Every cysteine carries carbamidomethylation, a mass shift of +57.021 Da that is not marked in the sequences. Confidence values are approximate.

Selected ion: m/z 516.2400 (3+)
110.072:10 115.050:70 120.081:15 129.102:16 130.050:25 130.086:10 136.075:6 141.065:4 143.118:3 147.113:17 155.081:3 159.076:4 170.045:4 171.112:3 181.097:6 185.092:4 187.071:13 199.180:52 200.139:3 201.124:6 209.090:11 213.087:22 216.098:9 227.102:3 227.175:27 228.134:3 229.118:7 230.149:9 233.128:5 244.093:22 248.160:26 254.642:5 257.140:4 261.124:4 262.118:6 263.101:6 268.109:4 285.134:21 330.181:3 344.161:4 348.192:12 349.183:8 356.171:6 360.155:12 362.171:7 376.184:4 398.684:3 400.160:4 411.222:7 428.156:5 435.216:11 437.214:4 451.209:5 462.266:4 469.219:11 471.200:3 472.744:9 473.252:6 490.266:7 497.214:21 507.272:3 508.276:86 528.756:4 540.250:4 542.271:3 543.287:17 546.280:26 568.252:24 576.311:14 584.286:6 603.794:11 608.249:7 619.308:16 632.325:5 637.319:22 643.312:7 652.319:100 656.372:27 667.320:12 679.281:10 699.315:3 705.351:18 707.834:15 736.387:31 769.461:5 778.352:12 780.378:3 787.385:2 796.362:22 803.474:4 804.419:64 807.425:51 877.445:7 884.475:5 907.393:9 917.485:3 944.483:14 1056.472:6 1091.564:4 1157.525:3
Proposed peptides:
- GGEPDFHAVEPYTK, 90%
PTMs: none
Precursor error: -7.6 ppm
Bonds covered: 12 of 13
Protein's organism: Homo sapiens
Order not fixed by the main ion series: none
Annotated peaks: 110.072 is H immonium, 115.050 is b2, 120.081 is F immonium, 129.102 is y1-H2O, 130.086 is y1-NH3, 136.075 is Y immonium, 143.118 is internal AV-CO, 147.113 is y1, 159.076 is internal GE-CO, 171.112 is internal AV, 185.092 is internal PD-CO, 187.071 is internal GE, 201.124 is internal VE-CO, 209.090 is internal EP-H2O, 213.087 is internal PD, 216.098 is a3, 227.102 is internal EP, 229.118 is internal VE, 230.149 is y2-H2O, 233.128 is internal PY-CO, 244.093 is b3, 248.160 is y2, 254.642 is y4++, 257.140 is internal FH-CO, 261.124 is internal PY, 263.101 is internal DF, 285.134 is internal FH, 344.161 is internal PYT-H2O, 356.171 is internal FHA, 360.155 is internal PDF, 362.171 is internal PYT, 400.160 is internal DFH, 411.222 is y3, 435.216 is y11+++, 437.214 is internal HAVE, 471.200 is internal DFHA, 472.744 is y8++, 490.266 is y4-H2O, 497.214 is internal PDFH, 508.276 is y4, 546.280 is y9++, 568.252 is internal PDFHA, 603.794 is y10++, 619.308 is y5-H2O, 637.319 is y5, 643.312 is y11-H2O++, 652.319 is y11++, 667.320 is internal PDFHAV, 707.834 is y12-H2O++, 736.387 is y6, 807.425 is y7, 944.483 is y8

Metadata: In terms of species, the sample is from Homo sapiens. Precursors were fragmented using HCD.